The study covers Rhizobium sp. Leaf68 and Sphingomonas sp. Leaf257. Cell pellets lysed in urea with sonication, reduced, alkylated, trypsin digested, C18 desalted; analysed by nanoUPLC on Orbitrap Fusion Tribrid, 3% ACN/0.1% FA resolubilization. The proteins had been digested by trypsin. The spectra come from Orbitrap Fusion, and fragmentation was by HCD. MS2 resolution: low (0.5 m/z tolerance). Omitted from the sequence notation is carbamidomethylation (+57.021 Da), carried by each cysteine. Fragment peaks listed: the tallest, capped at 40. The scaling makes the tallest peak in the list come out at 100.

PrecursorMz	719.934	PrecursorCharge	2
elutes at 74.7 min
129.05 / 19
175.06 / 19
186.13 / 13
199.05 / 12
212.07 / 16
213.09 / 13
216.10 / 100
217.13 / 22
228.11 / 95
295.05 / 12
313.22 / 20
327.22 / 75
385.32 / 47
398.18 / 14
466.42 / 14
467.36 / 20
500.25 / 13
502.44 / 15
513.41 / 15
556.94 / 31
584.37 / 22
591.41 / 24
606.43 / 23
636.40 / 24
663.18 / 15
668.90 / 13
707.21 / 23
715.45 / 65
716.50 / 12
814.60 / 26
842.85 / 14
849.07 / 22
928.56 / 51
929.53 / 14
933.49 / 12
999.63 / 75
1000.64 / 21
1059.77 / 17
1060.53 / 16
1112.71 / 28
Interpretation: LNVLANVMAKPLR
Assignment confidence: 99%
Elemental formula: C64H115N19O16S
Monoisotopic mass: 1437.8490 Da
Matched intensity: 57%
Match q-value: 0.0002
Order not shown by the fragments: L1-N2, P11-L12
Fragment assignments: 228.11 is b2 | 999.63 is y9 | 327.22 is b3 | 715.45 is y6 | 928.56 is y8 | 385.32 is y3 | 556.94 is y10²⁺ | 1112.71 is y10 | 814.60 is y7 | 606.43 is y11²⁺ | 584.37 is y5 | 1000.64 is y9 isotope | 175.06 is y1 | 513.41 is y4 | 929.53 is y8 isotope | 500.25 is y9²⁺ | 716.50 is y6 isotope